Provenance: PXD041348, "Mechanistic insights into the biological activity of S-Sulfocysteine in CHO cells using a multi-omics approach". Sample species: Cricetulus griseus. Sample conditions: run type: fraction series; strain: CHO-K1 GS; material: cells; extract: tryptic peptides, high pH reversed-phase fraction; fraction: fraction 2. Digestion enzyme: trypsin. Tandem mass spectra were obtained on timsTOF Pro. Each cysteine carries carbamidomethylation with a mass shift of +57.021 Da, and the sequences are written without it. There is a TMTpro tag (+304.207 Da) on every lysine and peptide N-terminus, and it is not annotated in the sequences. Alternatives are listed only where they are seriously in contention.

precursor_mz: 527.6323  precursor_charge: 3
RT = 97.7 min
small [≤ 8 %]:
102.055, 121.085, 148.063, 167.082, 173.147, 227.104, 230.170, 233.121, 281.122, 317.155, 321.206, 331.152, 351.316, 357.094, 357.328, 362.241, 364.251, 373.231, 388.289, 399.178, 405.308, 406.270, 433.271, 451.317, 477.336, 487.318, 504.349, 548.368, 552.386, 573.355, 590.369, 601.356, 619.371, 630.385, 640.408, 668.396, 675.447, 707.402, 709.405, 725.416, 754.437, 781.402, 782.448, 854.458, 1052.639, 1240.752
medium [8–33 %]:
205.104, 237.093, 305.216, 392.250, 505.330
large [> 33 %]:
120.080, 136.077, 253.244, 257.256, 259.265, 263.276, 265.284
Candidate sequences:
- SIYGEKFE, probability 80%
- anything else, probability 20%
Measured neutral mass: 1579.875 Da
Assigned peaks: imm(F) 120.080 | imm(Y) 136.077 | b1 392.250 | b2 505.330 | tag ion 305.216 | a2 477.336 | b4 725.416 | y1 148.063 | b3 668.396 | b2-18 487.318 | imm(F) M+1 121.085 | imm(E) 102.055 | a1 364.251 | b5 854.458 | internal GEK 619.371 | a3 640.408 | b4-18 707.402